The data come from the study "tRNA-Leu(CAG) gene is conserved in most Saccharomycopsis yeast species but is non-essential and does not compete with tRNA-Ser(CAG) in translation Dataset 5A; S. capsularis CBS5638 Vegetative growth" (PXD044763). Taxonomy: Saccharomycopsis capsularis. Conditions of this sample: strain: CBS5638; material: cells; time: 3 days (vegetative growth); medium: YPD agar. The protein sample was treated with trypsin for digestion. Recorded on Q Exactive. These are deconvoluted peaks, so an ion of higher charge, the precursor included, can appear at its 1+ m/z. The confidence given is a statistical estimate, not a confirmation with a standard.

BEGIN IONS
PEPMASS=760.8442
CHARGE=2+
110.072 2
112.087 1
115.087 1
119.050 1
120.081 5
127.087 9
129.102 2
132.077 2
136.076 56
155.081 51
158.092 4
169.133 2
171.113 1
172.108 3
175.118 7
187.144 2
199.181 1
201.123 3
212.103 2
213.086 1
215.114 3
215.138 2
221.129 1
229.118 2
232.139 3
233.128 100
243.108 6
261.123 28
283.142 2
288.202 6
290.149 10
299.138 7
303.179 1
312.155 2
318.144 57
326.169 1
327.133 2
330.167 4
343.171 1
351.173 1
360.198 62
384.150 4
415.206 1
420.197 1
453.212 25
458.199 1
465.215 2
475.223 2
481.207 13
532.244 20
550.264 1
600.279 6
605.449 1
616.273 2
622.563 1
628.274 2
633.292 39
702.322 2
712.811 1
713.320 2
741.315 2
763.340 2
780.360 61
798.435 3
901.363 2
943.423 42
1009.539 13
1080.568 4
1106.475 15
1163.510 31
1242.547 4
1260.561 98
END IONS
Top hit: PYPGYYFTGDGAGR, 0.99
Modifications: none; Molecular formula: C71H93N17O21; Precursor error: +0.4 ppm; Share of listed intensity explained: 86%; Bond coverage: 12 of 13; Residues the ladder does not order: P1-Y2
Assigned peaks:
ion	m/z
imm(R-NH3)	112.087
imm(F)	120.081
internal-PG-CO	127.087
imm(Y)	136.076
internal-PG	155.081
y1-NH3	158.092
y1	175.118
y2-NH3	215.114
y2	232.139
a2	233.128
b2-H2O	243.108
b2	261.123
internal-YY-CO	299.138
y3	303.179
internal-YPG	318.144
internal-YY	327.133
y4-NH3	343.171
y4	360.198
y5-NH3	458.199
y5	475.223
internal-YPGY	481.207
y6	532.244
y7-NH3	616.273
internal-PGYYF	628.274
y7	633.292
b6	741.315
y8-NH3	763.340
y8	780.360
y9	943.423
y10	1106.475
y11	1163.510
y12-H2O	1242.547
y12	1260.561